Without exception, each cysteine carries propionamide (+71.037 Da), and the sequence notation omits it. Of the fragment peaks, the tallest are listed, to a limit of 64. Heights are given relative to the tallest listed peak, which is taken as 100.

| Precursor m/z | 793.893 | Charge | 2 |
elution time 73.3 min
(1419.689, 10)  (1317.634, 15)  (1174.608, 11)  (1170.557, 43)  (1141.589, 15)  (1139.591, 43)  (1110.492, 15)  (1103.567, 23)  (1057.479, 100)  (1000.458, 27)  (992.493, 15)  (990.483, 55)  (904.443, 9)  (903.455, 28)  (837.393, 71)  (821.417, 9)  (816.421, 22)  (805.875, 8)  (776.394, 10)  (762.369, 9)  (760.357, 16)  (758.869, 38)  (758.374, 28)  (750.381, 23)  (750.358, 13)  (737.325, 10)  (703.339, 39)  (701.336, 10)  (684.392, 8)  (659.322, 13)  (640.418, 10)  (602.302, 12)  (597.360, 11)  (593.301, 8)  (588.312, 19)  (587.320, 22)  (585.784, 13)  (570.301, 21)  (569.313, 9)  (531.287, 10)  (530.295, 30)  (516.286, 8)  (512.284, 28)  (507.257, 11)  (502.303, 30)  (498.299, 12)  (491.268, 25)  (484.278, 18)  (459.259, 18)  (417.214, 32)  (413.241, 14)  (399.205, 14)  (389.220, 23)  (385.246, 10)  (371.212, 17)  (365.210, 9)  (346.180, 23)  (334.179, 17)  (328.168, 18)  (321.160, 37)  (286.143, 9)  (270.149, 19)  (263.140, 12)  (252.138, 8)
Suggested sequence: APTFLGYSMQGLCK
ID confidence: 99%
PTMs: only the fixed ones
Monoisotopic mass: 1585.7633 Da
Share of listed intensity explained: 55%
Bonds covered: 9 of 13
Protein's organism: Homo sapiens
Specificity: one end was not made by the enzyme
Stretches of unproven order: P2-T3, M9-Q10, G11-L12, C13-K14
Explained peaks: y9 = 1057.479, y7 = 837.393, y10 = 1170.557, y13 2+ 13C = 758.869, y2 = 321.160, b4 = 417.214, a5 = 502.303, b5 = 530.295, b5-H2O = 512.284, y13 2+ = 758.374, y8 = 1000.458, y4 = 491.268, b7 = 750.381, a4 = 389.220, b6 = 587.320, b3 = 270.149, internal-PTFL = 459.259, internal-LGY = 334.179, y11 = 1317.634, b4-H2O = 399.205, y11 2+ = 659.322, y6 = 750.358, y10 2+ = 585.784, y5-NH3 = 602.302, y12-NH3 2+ = 701.336, b6-H2O = 569.313, b3-H2O = 252.138

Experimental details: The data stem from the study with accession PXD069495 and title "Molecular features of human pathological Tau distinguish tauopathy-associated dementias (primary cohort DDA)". The origin of the sample is Homo sapiens. Conditions of this sample: material: cerebral cortex; clinical group: Alzheimer disease; extract: sarkosyl-insoluble fraction. The peptides come from proteins digested with trypsin. Acquisition instrument: timsTOF Pro.